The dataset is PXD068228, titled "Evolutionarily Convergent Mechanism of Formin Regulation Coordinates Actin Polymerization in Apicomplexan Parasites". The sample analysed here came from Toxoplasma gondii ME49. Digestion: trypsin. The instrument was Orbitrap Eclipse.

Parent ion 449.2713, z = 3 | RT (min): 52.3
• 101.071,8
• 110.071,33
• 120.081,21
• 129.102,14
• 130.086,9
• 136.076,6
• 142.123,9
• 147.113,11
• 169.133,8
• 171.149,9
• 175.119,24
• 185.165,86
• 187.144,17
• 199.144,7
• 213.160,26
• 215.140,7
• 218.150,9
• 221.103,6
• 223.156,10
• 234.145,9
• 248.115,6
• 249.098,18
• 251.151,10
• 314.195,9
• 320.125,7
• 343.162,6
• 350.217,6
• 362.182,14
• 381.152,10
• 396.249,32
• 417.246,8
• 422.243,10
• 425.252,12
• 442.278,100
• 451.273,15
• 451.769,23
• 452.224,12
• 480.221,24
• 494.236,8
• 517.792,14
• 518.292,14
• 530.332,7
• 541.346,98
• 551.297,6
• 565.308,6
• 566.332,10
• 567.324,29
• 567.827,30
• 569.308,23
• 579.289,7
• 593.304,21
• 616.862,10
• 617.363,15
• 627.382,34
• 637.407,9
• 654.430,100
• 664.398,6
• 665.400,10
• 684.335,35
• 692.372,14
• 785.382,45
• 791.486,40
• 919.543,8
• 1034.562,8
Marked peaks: {"175.119": "y1+ +R", "442.278": "y4+ +PVA", "541.346": "y5+ +V", "654.430": "y6+ +I", "791.486": "y7+ +H", "396.249": "y7++", "919.543": "y8+ +Q", "517.792": "y9++ +D", "567.324": "y10++ +V", "616.862": "y11++ +V", "213.160": "b2+ +IV", "692.372": "b6+", "425.252": "y4-NH3+", "637.407": "y6-NH3+", "451.769": "y8-NH3++", "185.165": "a2+", "171.149": "internal VV-CO", "199.144": "internal VV", "223.156": "internal HI-CO", "251.151": "internal HI", "343.162": "internal VDQ", "350.217": "internal HIV", "381.152": "internal DQH", "480.221": "internal VDQH", "494.236": "internal DQHI", "101.071": "imm(Q)", "110.071": "imm(H)", "518.292": "y9++ iso1", "567.827": "y10++ iso1", "617.363": "y11++ iso1"}
Likeliest peptide: IVVDQHIVPVAR [99%]
Calculated monoisotopic mass: 1344.7878 Da
Precursor mass error: +3.2 ppm
Bond coverage: 9 of 11
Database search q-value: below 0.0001
Taxon: Toxoplasma gondii
Neutral mass: 1344.792 Da
Order taken from the database: P9-A11